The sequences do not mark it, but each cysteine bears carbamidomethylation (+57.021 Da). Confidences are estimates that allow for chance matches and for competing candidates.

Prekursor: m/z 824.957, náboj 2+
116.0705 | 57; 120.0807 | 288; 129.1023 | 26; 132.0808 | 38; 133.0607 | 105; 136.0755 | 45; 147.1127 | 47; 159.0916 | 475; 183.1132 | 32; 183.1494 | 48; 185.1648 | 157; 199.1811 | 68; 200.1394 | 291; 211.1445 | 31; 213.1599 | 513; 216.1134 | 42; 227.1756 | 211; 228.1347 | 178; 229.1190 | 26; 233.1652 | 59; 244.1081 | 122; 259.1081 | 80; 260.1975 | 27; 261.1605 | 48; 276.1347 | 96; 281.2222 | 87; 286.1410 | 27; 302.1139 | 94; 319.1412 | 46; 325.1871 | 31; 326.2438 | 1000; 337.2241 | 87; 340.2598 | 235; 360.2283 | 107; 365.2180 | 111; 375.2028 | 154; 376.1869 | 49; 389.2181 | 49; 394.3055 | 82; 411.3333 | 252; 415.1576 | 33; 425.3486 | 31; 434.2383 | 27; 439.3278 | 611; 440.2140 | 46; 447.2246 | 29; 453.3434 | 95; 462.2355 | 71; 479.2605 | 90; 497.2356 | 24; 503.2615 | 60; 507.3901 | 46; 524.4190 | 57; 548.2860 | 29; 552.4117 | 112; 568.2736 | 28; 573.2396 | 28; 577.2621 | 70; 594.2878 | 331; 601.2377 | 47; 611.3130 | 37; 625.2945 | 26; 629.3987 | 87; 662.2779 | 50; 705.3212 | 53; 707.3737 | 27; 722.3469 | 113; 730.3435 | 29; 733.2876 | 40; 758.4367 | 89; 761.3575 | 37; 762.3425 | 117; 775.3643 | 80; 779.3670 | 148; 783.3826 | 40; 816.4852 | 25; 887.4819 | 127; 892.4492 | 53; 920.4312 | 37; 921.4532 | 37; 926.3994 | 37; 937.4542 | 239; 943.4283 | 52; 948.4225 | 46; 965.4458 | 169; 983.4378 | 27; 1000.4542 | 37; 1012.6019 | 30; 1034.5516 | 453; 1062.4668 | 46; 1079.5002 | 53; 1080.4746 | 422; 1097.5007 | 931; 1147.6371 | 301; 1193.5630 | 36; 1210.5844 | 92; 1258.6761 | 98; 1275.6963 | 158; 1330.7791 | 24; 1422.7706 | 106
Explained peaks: 133.0607 = y1 | 319.1412 = y2 | 733.2876 = y6 | 943.4283 = y8 | 1000.4542 = y9 | 1097.5007 = y10 | 1210.5844 = y11 | 213.1599 = b2 | 326.2438 = b3 | 439.3278 = b4 | 552.4117 = b5 | 1330.7791 = b13 | 302.1139 = y2-17 | 601.2377 = y5-18 | 926.3994 = y8-17 | 1079.5002 = y10-18 | 1080.4746 = y10-17 | 1193.5630 = y11-17 | 185.1648 = a2 | 411.3333 = a4 | 524.4190 = a5 | 183.1494 = LP-28 internal | 199.1811 = LL-28 internal | 200.1394 = IN-28 internal | 211.1445 = LP internal | 216.1134 = GW-28 internal | 227.1756 = LL internal | 228.1347 = IN internal | 244.1081 = GW internal | 325.1871 = PIN internal | 340.2598 = LLL internal | 365.2180 = LPGP internal | 415.1576 = NDQG internal | 440.2140 = PIND internal | 479.2605 = PGPIN internal | 568.2736 = PINDQ internal | 594.2878 = PGPIND internal | 625.2945 = PINDQG internal | 159.0916 = imm(W)
Suggested sequence: IVLLLPGPINDQGWN [0.99]
Mods: none
Calculated monoisotopic mass: 1647.8984 Da
Backbone bonds with an ion: 9 of 14
Precursor neutral mass: 1647.899 Da
Residues whose order the peaks leave open: I1-V2, P8-I9, N10-G13

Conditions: For digestion, trypsin was used. Instrument of acquisition: Orbitrap Exploris 480.